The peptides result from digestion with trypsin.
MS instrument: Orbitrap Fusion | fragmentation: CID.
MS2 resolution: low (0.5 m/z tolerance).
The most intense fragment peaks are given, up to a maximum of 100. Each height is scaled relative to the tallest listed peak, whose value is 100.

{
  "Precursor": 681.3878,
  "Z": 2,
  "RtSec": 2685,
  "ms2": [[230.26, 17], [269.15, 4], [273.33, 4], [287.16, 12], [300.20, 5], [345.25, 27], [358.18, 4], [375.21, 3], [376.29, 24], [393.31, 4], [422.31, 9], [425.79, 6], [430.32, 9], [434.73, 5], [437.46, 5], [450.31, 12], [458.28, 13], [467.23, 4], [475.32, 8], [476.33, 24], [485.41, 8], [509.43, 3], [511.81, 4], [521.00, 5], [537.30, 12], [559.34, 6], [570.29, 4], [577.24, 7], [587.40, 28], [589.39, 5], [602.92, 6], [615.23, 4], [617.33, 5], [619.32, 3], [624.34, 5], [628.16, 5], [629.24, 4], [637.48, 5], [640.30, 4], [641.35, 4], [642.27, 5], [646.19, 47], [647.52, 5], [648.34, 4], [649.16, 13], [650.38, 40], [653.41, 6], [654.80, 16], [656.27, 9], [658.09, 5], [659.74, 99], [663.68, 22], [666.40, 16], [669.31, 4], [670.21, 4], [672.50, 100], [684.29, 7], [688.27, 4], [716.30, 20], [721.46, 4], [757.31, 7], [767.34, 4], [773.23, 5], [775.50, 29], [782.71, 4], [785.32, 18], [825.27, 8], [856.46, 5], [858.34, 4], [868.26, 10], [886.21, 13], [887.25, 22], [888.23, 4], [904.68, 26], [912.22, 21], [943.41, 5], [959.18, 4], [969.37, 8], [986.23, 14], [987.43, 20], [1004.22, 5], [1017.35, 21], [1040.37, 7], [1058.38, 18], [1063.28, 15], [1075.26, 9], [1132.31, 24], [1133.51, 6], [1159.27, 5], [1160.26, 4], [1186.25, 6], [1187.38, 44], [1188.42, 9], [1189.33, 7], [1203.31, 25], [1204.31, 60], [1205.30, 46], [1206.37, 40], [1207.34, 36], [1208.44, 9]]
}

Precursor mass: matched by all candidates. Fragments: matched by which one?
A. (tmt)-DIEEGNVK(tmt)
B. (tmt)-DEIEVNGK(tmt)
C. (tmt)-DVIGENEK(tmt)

A, sequence (tmt)-DIEEGNVK(tmt).

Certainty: 0.99
Assigned peaks: 345.25 (b1); 358.18 (y1-H2O); 376.29 (y1); 430.32 (a2); 458.28 (b2); 475.32 (y2); 559.34 (a3); 587.40 (b3); 589.39 (y3); 646.19 (y4); 672.50 (parent-H2O^2+); 716.30 (b4); 775.50 (y5); 887.25 (b6); 888.23 (b6 13C); 904.68 (y6); 1017.35 (y7)